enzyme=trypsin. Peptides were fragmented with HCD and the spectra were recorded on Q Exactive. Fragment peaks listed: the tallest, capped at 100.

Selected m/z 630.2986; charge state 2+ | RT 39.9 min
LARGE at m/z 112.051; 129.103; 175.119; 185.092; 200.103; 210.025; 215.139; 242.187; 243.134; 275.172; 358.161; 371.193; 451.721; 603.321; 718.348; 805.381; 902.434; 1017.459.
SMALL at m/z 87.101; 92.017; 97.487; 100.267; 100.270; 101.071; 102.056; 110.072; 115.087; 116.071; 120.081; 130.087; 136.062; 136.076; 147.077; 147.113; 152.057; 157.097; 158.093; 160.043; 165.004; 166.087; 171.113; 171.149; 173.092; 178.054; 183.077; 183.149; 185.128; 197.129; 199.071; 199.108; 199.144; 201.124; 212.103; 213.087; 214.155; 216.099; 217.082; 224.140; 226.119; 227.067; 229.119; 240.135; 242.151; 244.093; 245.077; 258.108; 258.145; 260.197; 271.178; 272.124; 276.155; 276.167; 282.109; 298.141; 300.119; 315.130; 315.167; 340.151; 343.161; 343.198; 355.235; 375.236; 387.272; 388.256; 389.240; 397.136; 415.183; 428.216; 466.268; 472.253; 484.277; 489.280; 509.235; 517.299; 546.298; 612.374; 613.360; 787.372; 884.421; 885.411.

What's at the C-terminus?
Arginine, symbol R.

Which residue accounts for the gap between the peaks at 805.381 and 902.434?
Gap 97.053: proline (P), residue mass 97.053.

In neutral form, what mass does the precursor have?
The expression (m/z − 1.00728) × 2 evaluates to 1258.583 Da.

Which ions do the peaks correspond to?
m/z 175.119: y_1 +R
m/z 276.167: y_2 +T
m/z 375.236: y_3 +V
m/z 489.280: y_4 +N
m/z 546.298: y_5 +G
m/z 603.321: y_6 +G
m/z 718.348: y_7 +D
m/z 805.381: y_8 +S
m/z 902.434: y_9 +P
m/z 451.721: y_9^2+
m/z 1017.459: y_10 +D
m/z 509.235: y_10^2+
m/z 243.134: b_2 +LE
m/z 358.161: b_3 +D
m/z 158.093: y_1-17
m/z 472.253: y_4-17
m/z 787.372: y_8-18
m/z 884.421: y_9-18
m/z 885.411: y_9-17
m/z 340.151: b_3-18
m/z 215.139: a_2
m/z 157.097: int PS-28
m/z 185.092: int PS
m/z 201.124: int VT
m/z 213.087: int DP
m/z 217.082: int ED-28
m/z 227.067: int ED-18
m/z 245.077: int ED
m/z 282.109: int DPS-18
m/z 300.119: int DPS
m/z 315.167: int NVT
m/z 102.056: Imm-E

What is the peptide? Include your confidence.
LEDPSDGGNVTR
Certainty: confident, 99%

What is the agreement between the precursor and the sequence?
Theoretical m/z = 630.2968, thus error = +2.9 ppm.

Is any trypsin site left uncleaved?
No missed sites.

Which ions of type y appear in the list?
y1, y2, y3, y4, y5, y6, y7, y8, y9 and y10.